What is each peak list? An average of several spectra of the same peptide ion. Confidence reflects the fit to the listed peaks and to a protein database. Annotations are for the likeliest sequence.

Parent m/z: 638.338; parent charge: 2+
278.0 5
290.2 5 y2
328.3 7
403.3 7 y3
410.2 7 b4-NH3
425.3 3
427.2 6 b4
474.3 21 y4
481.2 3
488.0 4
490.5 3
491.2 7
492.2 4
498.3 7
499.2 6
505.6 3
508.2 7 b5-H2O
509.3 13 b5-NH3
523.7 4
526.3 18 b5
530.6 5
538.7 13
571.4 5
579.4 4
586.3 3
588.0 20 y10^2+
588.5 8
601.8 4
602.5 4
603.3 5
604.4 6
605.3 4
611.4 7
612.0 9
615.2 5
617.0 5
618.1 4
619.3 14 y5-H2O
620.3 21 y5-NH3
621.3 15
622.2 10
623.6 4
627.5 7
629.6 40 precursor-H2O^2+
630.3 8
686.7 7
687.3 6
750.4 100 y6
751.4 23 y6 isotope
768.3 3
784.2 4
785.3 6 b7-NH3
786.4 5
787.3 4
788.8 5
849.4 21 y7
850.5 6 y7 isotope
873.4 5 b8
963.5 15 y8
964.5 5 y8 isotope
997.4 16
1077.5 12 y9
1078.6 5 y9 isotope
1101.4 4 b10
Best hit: TPNNVIYALDR
ID confidence: 0.99
Mods: none; Formula: C56H90N16O18; Theoretical neutral mass: 1274.6619 Da; Explained intensity: 61%; From protein: cAMP-dependent protein kinase regulatory subunit (cgs1, P36600); Residues: 241-251; Protein's organism: Schizosaccharomyces pombe; Residues whose order the peaks leave open: I6-Y7

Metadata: Organism(s): Schizosaccharomyces pombe. How were the ions fragmented? By CID. Fragment m/z values are accurate only to about 0.5.